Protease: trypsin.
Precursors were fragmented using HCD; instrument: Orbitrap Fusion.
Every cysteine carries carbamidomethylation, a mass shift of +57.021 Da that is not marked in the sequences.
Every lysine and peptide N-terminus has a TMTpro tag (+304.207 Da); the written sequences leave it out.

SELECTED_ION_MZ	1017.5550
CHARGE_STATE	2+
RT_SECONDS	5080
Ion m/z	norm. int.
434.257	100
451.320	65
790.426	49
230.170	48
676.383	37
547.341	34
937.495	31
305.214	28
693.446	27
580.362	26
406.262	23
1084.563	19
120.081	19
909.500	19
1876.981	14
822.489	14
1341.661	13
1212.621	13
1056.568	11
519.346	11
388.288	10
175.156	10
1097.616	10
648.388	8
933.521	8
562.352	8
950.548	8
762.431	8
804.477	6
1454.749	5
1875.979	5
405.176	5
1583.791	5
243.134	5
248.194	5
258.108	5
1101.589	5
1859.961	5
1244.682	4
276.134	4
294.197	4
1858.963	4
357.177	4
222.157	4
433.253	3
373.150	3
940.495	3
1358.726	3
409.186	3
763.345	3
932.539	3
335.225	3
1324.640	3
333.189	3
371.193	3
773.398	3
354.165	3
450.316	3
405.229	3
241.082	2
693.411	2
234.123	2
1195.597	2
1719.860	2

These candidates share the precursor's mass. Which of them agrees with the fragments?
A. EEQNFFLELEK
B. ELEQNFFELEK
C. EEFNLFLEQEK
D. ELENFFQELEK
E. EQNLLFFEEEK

Best fit: D
The number of matched b and y ions is 9 for A, 12 for B, 9 for C, 18 for D and 6 for E.

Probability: 0.99
Annotation: 120.081 = imm F | 243.134 = internal-LE | 258.108 = internal-QE | 276.134 = internal-FQ | 305.214 = cleaved tag | 357.177 = internal-LEN | 371.193 = internal-QEL | 405.176 = internal-FQE | 406.262 = a1 | 409.186 = internal-NFF | 434.257 = b1 | 451.320 = y1 | 519.346 = a2 | 547.341 = b2 | 562.352 = y2-H2O | 580.362 = y2 | 648.388 = a3 | 676.383 = b3 | 693.446 = y3 | 762.431 = a4 | 773.398 = b4-NH3 | 790.426 = b4 | 804.477 = y4-H2O | 822.489 = y4 | 909.500 = a5 | 932.539 = y5-H2O | 933.521 = y5-NH3 | 937.495 = b5 | 950.548 = y5 | 1056.568 = a6 | 1084.563 = b6 | 1097.616 = y6 | 1195.597 = b7-NH3 | 1212.621 = b7 | 1244.682 = y7 | 1324.640 = b8-NH3 | 1341.661 = b8 | 1358.726 = y8 | 1454.749 = b9 | 1583.791 = b10